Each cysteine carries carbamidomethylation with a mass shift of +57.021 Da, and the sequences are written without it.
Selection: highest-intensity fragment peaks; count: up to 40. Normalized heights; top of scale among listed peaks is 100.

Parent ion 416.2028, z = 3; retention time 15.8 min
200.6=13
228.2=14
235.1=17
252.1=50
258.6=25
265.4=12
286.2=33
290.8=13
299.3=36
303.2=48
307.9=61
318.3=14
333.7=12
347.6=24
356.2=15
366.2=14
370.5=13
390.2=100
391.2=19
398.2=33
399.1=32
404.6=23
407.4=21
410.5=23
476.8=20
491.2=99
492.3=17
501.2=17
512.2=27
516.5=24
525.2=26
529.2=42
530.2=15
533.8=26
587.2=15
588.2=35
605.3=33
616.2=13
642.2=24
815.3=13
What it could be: {"YNHNLNTSQR": "99%"}
Species: Bacillus subtilis | Precursor neutral mass: 1245.587 Da
Peak assignments:
303.2  y2 or y5++
390.2  y3
391.2  y3 iso1
491.2  y4
492.3  y4 iso1
501.2  a4
512.2  b4-NH3
529.2  b4
530.2  b4 iso1
605.3  y5
642.2  b5

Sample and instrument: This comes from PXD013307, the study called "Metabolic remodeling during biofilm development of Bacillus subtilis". The sample originates from Bacillus subtilis subsp. subtilis NCIB 3610 = ATCC 6051 = DSM 10. Sample details: strain: NCIB 3610; material: pellicle biofilm cells; time: 32 h. Cleaved with trypsin. The fragments were produced by HCD. Fragments were measured at unit resolution, so match them within 0.5 m/z.